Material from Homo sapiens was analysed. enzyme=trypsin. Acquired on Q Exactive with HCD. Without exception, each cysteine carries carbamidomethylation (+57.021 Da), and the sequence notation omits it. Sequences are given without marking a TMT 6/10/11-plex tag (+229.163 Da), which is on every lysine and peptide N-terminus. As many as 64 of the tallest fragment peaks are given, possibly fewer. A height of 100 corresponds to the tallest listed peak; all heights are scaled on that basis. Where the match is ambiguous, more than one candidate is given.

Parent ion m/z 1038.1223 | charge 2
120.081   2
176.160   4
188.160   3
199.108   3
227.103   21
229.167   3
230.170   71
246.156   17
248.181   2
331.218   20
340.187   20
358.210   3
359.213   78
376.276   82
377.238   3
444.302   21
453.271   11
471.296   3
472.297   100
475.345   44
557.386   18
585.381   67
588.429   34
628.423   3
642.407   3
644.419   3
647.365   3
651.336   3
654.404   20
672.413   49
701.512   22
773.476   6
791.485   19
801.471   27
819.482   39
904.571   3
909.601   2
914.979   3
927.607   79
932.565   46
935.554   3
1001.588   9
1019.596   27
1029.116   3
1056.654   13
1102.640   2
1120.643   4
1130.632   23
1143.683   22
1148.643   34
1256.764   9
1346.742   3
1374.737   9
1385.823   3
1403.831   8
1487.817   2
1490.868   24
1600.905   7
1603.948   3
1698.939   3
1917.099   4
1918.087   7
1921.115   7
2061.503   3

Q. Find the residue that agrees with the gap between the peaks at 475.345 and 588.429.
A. Delta = 113.084; match: leucine or isoleucine (L/I) (residue mass 113.084).

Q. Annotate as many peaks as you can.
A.
376.276 → y1
475.345 → y2
588.429 → y3
701.512 → y4
927.607 → y6
1056.654 → y7
1143.683 → y8
1256.764 → y9
1403.831 → y10
1490.868 → y11
1603.948 → y12
359.213 → b1
472.297 → b2
585.381 → b3
672.413 → b4
819.482 → b5
932.565 → b6
1019.596 → b7
1148.643 → b8
1374.737 → b10
1487.817 → b11
1600.905 → b12
909.601 → y6-H2O
1385.823 → y10-H2O
654.404 → b4-H2O
801.471 → b5-H2O
1001.588 → b7-H2O
1130.632 → b8-H2O
331.218 → a1
444.302 → a2
557.386 → a3
644.419 → a4
791.485 → a5
904.571 → a6
1120.643 → a8
1346.742 → a10
1029.116 → precursor-H2O++
199.108 → EP-CO internal
227.103 → EP internal
340.187 → PEI internal
453.271 → PEIL internal
120.081 → F immonium
230.170 → tag ion

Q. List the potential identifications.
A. ELISFLSEPEILVK
Certainty: 0.99
Other contenders: none close

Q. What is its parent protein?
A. RAB7A-interacting MON1-CCZ1 complex subunit 1 (RIMOC1, A6NDU8), residues 98 to 111.

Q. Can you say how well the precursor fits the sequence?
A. Using the theoretical m/z of 1038.1238, one obtains an error of -1.5 ppm.

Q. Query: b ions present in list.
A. b1, b2, b3, b4, b5, b6, b7, b8, b10, b11 and b12.

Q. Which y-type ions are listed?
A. y1, y2, y3, y4, y6, y7, y8, y9, y10, y11 and y12.